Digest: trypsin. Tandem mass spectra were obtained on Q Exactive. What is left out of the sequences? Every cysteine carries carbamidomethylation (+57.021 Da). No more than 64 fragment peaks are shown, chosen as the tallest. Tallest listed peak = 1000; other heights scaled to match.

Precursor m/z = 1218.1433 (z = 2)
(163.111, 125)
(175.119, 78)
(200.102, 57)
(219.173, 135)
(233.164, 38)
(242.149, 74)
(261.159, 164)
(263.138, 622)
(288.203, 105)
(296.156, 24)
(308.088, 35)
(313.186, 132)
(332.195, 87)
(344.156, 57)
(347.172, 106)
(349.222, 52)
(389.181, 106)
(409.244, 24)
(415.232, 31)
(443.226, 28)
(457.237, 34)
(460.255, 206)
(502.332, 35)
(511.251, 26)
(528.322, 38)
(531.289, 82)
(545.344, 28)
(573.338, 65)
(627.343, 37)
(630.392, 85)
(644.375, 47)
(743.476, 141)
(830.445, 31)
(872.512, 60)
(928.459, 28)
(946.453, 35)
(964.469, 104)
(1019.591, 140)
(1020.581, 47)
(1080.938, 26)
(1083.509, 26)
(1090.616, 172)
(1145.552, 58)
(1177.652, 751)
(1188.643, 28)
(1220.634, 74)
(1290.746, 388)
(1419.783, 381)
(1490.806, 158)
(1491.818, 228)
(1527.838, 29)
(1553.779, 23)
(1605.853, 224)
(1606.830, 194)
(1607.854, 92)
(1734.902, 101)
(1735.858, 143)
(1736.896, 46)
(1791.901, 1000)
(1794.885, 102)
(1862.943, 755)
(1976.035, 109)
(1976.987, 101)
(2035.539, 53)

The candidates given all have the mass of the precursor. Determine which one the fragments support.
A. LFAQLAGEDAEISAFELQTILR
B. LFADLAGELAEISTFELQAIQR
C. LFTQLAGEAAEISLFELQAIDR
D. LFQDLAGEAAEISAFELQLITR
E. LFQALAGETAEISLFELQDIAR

A. In terms of matched b and y ions, the counts are 24 for A, 3 for B, 2 for C, 13 for D and 11 for E.

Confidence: high
Ion assignments: y1 (175.119), y2 (288.203), y4 (502.332), y5 (630.392), y6 (743.476), y7 (872.512), y8 (1019.591), y9 (1090.616), y10 (1177.652), y11 (1290.746), y12 (1419.783), y13 (1490.806), y14 (1605.853), y15 (1734.902), y16 (1791.901), y17 (1862.943), y18 (1976.035), b2 (261.159), b3 (332.195), b4 (460.255), b5 (573.338), b6 (644.375), b8 (830.445), b11 (1145.552), b4-NH3 (443.226), b6-NH3 (627.343), a2 (233.164), a5 (545.344), AQ internal (200.102), QL internal (242.149), AQL internal (313.186), FAQ internal (347.172), y13 iso1 (1491.818)